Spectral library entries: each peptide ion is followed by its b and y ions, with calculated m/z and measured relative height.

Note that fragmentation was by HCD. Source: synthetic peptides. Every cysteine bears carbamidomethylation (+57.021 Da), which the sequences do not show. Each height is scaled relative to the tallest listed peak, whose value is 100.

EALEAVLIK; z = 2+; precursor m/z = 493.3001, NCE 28
147.113 28 y1
201.087 44 b2
260.197 42 y2
314.171 22 b3
336.718 1 y6++
373.281 54 y3
393.260 32 y7++
428.779 1 y8++
443.214 2 b4
472.349 32 y4
514.251 2 b5
543.386 100 y5
613.319 2 b6
672.429 98 y6
726.403 1 b7
785.513 55 y7
856.550 6 y8

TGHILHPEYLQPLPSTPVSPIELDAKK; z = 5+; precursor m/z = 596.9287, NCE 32
147.113 4 y1
275.208 3 y2
296.135 6 b3
346.245 5 y3
409.219 4 b4
430.559 4 b11+++
443.233 13 b8++
457.271 4 y8++
461.272 4 y4
462.910 1 b12+++
494.612 4 y14+++
500.787 5 y9++
522.303 4 b5
524.764 63 b9++
574.356 5 y5
581.306 61 b10++
598.848 20 y11++
645.336 100 b11++
649.372 12 y12++
659.362 14 b6
692.888 1 y13++
693.862 3 b12++
703.398 6 y6
741.414 40 y14++
742.407 13 y20+++
750.404 1 b13++
816.483 2 y7
885.458 3 b8
913.535 15 y8
1000.567 15 y9
1048.521 4 b9
1099.636 3 y10
1161.605 8 b10
1196.688 20 y11
1289.664 2 b11
1297.736 2 y12
1384.768 2 y13

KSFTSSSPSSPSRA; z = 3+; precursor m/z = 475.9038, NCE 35
215.624 28 y4++
246.156 1 y2
259.140 8 y5++
333.188 11 y3
351.182 73 y7++
363.203 3 b3
394.698 3 y8++
411.703 1 b8++
430.241 100 y4
455.219 2 b9++
464.250 7 b4
517.273 65 y5
551.282 9 b5
604.305 76 y6
638.314 14 b6
701.358 48 y7
725.346 39 b7
788.390 2 y8
909.431 3 b9

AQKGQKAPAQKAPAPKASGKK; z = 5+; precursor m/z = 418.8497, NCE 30
147.113 5 y1
200.103 33 b2
239.154 13 y7+++
245.653 11 y5++
295.184 17 y9+++
318.863 8 y10+++
321.190 7 b6++
328.198 8 b3
356.709 18 b7++
358.227 50 y7++
385.219 16 b4
393.745 19 y8++
403.235 11 b12+++
405.235 12 b8++
419.261 23 y4
435.586 3 b13+++
440.754 14 b9++
442.272 100 y9++
459.265 12 b14+++
460.277 41 y14+++
477.790 51 y10++
483.956 15 y15+++
490.298 47 y5
504.783 14 b10++
526.654 3 y16+++
541.838 15 y11++
568.830 10 b11++
569.341 17 y17+++
588.348 13 y18+++
604.349 6 b12++
618.393 11 y6
641.373 17 b6
652.875 3 b13++
689.912 11 y14++
712.410 11 b7
715.446 48 y7
786.483 14 y8
809.463 10 b8
880.500 4 b9
883.536 13 y9
954.573 5 y10

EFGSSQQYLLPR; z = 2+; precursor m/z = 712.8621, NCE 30
175.119 9 y1
272.172 100 y2
277.118 9 b2
334.140 3 b3
385.256 50 y3
421.172 1 b4
498.340 28 y4
648.341 4 y11++
661.403 39 y5
764.321 2 b7
789.462 39 y6
917.520 23 y7
1004.552 32 y8
1040.468 2 b9
1091.584 15 y9
1148.606 49 y10

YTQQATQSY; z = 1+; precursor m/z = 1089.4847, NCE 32
182.081 15 y1
265.118 35 b2
393.177 70 b3
498.219 22 y4
521.235 100 b4
569.257 13 y5
592.273 91 b5
693.320 32 b6
908.411 16 b8

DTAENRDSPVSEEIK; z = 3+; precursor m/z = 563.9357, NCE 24
147.113 1 y1
217.082 19 b2
260.197 3 y2
288.119 1 b3
401.221 17 y7++
417.162 1 b4
444.737 1 y8++
445.186 4 b8++
493.712 3 b9++
518.282 1 y4
543.247 1 b10++
580.301 1 y10++
605.314 15 y5
637.323 13 y11++
701.844 29 y12++
704.383 5 y6
737.363 100 y13++
801.435 11 y7
802.333 1 b7
888.467 1 y8
889.365 7 b8

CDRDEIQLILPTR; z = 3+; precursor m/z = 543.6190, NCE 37
175.119 32 y1
187.113 4 y3++
243.655 2 y4++
276.167 5 y2
338.621 11 b5++
373.219 76 y3
395.163 6 b6++
432.166 2 b3
459.193 15 b7++
486.303 84 y4
515.735 3 b8++
547.193 15 b4
599.388 84 y5
676.236 100 b5
712.472 57 y6
789.320 50 b6
840.530 16 y7
917.378 56 b7
1030.462 21 b8

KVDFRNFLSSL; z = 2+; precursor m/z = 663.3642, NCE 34
132.102 37 y1
219.134 88 y2
228.171 16 b2
306.166 18 y3
343.198 26 b3
380.709 6 b6++
454.243 29 b7++
490.266 2 b4
510.785 53 b8++
554.301 47 b9++
597.817 29 b10++
646.367 10 b5
760.410 8 b6
836.462 10 y7
907.478 20 b7
983.531 61 y8
1020.562 31 b8
1098.558 100 y9
1107.595 16 b9
1194.627 4 b10
1197.626 41 y10

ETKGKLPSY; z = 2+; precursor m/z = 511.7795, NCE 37
182.081 44 y1
231.098 3 b2
269.113 39 y2
359.193 2 b3
366.166 100 y3
377.727 2 b7++
396.734 9 y7++
416.214 4 b4
421.243 11 b8++
447.258 8 y8++
479.250 15 y4
544.309 3 b5
607.345 3 y5
657.393 8 b6
664.366 29 y6
792.461 15 y7
841.478 3 b8

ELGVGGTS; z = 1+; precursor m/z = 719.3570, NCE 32
106.050 1 y1
207.098 11 y2
243.134 26 b2
264.119 4 y3
300.155 100 b3
321.140 9 y4
399.224 14 b4
420.209 14 y5
456.245 7 b5
477.230 21 y6
513.267 7 b6
590.314 3 y7
614.314 8 b7

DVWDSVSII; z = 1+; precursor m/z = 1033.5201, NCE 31
215.103 62 b2
401.182 100 b3
516.209 81 b4
603.241 93 b5
702.309 18 b6
789.341 15 b7

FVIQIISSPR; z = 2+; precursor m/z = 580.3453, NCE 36
175.119 8 y1
247.144 69 b2
272.172 11 y2
359.204 12 y3
360.228 8 b3
446.236 42 y4
488.287 6 b4
559.320 81 y5
601.371 2 b5
672.404 100 y6
800.462 85 y7
913.547 80 y8
1012.615 5 y9